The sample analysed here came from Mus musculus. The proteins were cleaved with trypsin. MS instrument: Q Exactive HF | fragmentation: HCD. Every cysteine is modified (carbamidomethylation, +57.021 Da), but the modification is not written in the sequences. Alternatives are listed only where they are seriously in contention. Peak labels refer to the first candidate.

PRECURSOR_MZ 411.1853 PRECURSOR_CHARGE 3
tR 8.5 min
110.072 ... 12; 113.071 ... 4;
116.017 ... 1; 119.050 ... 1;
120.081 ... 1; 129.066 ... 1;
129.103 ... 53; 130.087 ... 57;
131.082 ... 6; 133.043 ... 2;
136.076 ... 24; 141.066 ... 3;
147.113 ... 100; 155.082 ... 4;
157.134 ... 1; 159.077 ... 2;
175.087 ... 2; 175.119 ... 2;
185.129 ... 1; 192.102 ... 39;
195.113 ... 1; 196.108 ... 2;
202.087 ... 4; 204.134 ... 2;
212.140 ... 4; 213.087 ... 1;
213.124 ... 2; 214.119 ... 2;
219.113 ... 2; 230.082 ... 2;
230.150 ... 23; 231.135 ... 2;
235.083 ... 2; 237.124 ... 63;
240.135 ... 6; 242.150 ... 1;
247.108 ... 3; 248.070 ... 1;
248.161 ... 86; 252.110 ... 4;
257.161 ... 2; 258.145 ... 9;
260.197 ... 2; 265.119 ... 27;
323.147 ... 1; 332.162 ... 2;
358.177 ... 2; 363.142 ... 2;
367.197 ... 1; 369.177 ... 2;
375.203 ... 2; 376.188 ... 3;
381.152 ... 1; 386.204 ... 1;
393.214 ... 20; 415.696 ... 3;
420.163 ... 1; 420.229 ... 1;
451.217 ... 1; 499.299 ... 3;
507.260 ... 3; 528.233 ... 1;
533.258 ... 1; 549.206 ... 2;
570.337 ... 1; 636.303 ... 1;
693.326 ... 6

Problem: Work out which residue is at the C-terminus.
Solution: K = lysine.

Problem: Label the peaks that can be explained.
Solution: {"immonium H": 110.07, "y1-H2O": 129.10, "y1-NH3": 130.09, "a2": 131.08, "immonium C(cam)": 133.04, "b2-H2O": 141.07, "y1": 147.11, "b2": 159.08, "y2": 260.20, "ENH-H2O internal": 363.14, "ENH internal": 381.15, "y7^2": 415.70, "y3": 420.23, "y4": 507.26, "y9-H2O^2": 528.23, "y5": 636.30, "y6": 693.33}

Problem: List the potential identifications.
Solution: GTENHGESCLK
Posterior probability: 99%
Alternatives: nothing close